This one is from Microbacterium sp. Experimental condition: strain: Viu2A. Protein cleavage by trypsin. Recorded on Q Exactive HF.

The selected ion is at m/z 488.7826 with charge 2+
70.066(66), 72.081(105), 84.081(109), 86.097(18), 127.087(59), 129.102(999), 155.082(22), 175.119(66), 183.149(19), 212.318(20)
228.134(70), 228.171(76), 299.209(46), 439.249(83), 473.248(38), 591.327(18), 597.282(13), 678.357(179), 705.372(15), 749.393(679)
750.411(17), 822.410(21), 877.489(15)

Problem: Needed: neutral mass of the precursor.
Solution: The neutral mass is 975.551 Da, from (m/z − 1.00728) × 2.

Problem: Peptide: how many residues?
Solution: Peptide length = 9 residues.

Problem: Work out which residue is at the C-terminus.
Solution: R (arginine).

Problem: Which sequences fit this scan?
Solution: {"VKASTPFAR": "99%"}

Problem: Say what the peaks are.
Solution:
- 749.39: y7
- 678.36: y6
- 84.08: immonium K-NH3
- 72.08: immonium V
- 439.25: y8++
- 228.17: b2
- 175.12: y1
- 70.07: immonium P
- 299.21: b3
- 473.25: y4-NH3
- 591.33: y5
- 877.49: y8